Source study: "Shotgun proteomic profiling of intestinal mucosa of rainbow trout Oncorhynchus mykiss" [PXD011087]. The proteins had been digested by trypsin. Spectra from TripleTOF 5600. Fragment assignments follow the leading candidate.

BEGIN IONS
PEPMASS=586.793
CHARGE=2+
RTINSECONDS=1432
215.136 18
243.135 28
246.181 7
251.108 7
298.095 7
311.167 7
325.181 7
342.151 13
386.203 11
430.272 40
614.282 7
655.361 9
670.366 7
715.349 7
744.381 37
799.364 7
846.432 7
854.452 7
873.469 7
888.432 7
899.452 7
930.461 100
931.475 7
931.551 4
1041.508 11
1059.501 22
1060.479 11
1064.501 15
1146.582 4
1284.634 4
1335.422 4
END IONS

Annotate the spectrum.
a2+ 215.14, b2+ 243.14, y2+ 246.18, y4+ 430.27, b6+ 614.28, y7+ 744.38, y9+ 930.46, y10-H2O+ 1041.51, y10+ 1059.50

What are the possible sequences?
LEGEGQEPSVK
Estimated probability: 99%